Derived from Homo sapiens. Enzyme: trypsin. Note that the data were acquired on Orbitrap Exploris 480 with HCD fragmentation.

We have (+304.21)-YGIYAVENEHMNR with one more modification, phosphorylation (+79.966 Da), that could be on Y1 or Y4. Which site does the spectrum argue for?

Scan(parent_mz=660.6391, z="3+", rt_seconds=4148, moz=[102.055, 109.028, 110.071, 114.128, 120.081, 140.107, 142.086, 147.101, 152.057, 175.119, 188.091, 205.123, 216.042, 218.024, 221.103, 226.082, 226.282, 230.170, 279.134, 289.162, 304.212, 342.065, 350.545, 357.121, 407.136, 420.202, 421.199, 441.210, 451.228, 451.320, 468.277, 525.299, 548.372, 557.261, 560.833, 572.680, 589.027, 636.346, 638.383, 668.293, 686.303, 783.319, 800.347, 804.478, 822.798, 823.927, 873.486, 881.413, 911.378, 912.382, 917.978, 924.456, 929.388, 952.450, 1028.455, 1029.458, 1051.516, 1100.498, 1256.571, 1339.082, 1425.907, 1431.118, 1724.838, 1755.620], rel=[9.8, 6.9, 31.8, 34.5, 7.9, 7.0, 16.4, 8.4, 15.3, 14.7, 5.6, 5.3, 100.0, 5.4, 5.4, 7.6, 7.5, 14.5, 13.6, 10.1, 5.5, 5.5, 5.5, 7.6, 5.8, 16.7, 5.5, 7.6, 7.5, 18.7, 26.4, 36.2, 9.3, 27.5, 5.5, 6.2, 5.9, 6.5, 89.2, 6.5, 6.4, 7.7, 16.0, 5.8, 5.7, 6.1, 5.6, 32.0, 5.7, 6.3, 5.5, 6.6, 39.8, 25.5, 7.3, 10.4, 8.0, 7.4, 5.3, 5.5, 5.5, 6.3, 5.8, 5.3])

The residue carrying it is Y4: (+304.21)-YGIY(+79.97)AVENEHMNR. The signal assigned to b(1) at 468.277, b(2) at 525.299 and b(3) at 638.383 is compatible with Y4 and not with Y1.

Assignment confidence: firm
Matched peaks: immonium E 102.06, immonium H 110.07, y(1) 175.12, immonium Y(ph) 216.04, y(4)++ 279.13, y(2) 289.16, internal IY(+79.97) 357.12, y(3) 420.20, b(1) 468.28, b(2) 525.30, y(4) 557.26, b(3) 638.38, y(5)-H2O 668.29, y(5) 686.30, y(6)-NH3 783.32, y(6) 800.35, b(4) 881.41, y(7)-H2O 911.38, y(7)-H2O iso1 912.38, a(5) 924.46, y(7) 929.39, b(5) 952.45, y(8) 1028.46, b(6) 1051.52